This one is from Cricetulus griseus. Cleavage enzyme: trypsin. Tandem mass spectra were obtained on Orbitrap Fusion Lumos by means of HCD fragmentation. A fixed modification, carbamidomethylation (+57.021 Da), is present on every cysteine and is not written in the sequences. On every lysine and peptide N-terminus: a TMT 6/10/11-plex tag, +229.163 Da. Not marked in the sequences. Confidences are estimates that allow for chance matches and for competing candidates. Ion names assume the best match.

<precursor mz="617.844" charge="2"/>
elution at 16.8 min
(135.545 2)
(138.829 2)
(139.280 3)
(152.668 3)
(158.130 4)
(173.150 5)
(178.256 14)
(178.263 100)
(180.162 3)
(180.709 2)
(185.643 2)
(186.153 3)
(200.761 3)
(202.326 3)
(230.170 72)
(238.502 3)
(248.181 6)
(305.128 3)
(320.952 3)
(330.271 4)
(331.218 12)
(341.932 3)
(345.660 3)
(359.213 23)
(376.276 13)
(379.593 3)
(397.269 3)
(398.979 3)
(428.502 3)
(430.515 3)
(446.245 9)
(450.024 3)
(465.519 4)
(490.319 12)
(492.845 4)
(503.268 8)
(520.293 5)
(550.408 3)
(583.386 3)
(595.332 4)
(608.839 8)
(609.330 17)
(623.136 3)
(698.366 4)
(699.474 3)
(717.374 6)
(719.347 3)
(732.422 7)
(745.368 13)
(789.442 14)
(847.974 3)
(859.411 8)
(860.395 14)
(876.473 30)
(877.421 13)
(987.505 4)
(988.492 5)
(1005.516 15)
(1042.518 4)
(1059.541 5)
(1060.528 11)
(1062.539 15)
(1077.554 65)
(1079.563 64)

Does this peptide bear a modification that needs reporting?
None to report.

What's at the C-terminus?
Lysine, symbol K.

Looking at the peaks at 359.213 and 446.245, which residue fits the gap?
The match is serine (S): gap 87.032, residue mass 87.032.

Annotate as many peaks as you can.
376.276 -> y1, 490.319 -> y2, 732.422 -> y4, 789.442 -> y5, 876.473 -> y6, 359.213 -> b1, 446.245 -> b2, 503.268 -> b3, 745.368 -> b5, 859.411 -> b6, 331.218 -> a1, 717.374 -> a5, 608.839 -> precursor-H2O²⁺, 609.330 -> precursor-NH3²⁺, 230.170 -> whole tag

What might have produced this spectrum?
ESGNQNK (0.99)

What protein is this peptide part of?
F-actin monooxygenase (Mical2, A0A9J7GS52), residues 706 to 712; number of other genes with the same peptide: 3.

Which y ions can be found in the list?
y1, y2, y4, y5 and y6.